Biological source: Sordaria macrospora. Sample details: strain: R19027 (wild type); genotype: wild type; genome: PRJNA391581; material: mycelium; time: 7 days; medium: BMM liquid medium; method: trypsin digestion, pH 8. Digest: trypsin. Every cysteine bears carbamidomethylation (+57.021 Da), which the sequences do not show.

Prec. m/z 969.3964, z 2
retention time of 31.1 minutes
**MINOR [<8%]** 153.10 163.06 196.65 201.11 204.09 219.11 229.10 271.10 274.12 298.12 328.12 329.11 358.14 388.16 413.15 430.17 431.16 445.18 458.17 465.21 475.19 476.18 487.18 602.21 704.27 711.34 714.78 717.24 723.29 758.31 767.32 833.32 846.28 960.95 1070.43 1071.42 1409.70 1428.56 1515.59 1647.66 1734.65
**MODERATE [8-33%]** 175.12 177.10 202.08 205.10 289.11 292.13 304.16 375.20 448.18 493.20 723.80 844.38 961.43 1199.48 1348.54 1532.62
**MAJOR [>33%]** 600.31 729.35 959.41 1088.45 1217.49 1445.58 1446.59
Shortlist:
1. GFSNSPMEEDDEPQAER (confidence 99%)
Calculated mass: 1936.7745 Da
Precursor mass error: +1.9 ppm
Matched intensity: 88%
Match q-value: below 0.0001
Protein's organism: Sordaria macrospora
Fragment assignments: y12 isotope = 1446.59; y5 = 600.31; y12 = 1445.58; y9 = 1088.45; y6 = 729.35; y8 = 959.41; y10 = 1217.49; y7 = 844.38; SN internal = 202.08; y11 = 1348.54; y13 = 1532.62; a2 = 177.10; b5 = 493.20; b2 = 205.10; y1 = 175.12; y3 = 375.20; b3 = 292.13; SNS internal = 289.11; y10-H2O = 1199.48; y2 = 304.16; b5-NH3 = 476.18; PM-CO internal = 201.11; PM internal = 229.10; y12++ = 723.29; PME internal = 358.14; b5-H2O = 475.19; y13-NH3 = 1515.59; b4-H2O = 388.16; PMEEDD internal = 717.24; y13-NH3++ = 758.31; b3-H2O = 274.12; PMEED internal = 602.21; y12-NH3 = 1428.56; SNS-H2O internal = 271.10; b8-NH3 = 833.32; PMEE internal = 487.18; a5 = 465.21; b7-NH3 = 704.27; SPME internal = 445.18; y9-NH3 = 1071.42; y12-NH3++ = 714.78; y6-H2O = 711.34; y9-H2O = 1070.43